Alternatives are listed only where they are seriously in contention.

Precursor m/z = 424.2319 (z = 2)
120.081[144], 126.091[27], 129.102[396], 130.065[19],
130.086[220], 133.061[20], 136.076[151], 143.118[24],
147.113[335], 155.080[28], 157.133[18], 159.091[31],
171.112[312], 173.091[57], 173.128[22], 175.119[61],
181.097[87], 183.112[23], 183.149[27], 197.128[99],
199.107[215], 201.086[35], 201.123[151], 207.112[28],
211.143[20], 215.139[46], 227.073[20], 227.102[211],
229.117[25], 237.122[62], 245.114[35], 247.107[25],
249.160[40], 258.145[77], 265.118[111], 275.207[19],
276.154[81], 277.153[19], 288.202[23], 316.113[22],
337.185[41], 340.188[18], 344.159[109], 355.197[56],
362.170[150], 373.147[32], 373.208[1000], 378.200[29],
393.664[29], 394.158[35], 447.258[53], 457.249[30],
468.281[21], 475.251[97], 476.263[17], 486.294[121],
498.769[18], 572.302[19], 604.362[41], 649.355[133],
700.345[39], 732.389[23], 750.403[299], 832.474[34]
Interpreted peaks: 129.10 [y1-H2O]; 130.09 [y1-NH3]; 136.08 [immonium Y]; 147.11 [y1]; 171.11 [a2]; 181.10 [b2-H2O]; 183.15 [int LP-CO]; 199.11 [b2]; 211.14 [int LP]; 227.10 [int PE]; 237.12 [int TY-CO]; 247.11 [int TY-H2O]; 249.16 [int YL-CO]; 258.15 [y2-H2O]; 265.12 [int TY]; 276.15 [y2]; 277.15 [int YL]; 340.19 [int LPE]; 344.16 [b3-H2O]; 355.20 [y3-H2O]; 362.17 [b3]; 373.21 [y3]; 378.20 [int TYL]; 447.26 [a4]; 468.28 [y4-H2O]; 475.25 [b4]; 486.29 [y4]; 572.30 [b5]; 649.36 [y5]; 732.39 [y6-H2O]; 750.40 [y6]
Top candidate: PTYLPEK (confident, 99%)
Backbone bonds with an ion: 6 of 6 | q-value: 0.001 | Observed mass: 846.449 Da | Order taken from the database: none

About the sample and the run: Derived from Arabidopsis thaliana. The study examines how Rubisco large subunit (RbcL) in Arabidopsis is processed at its N-terminus by chloroplast aminopeptidases (MetAP1C, AMPP2) and the acetyltransferase GNAT7. It asks how disrupting this pathway affects Rubisco assembly, stimulation and stability. This dataset is a quantitative proteome analysis related to AMPP2. The protein sample was treated with trypsin for digestion. Instrument: Orbitrap Exploris 480, HCD.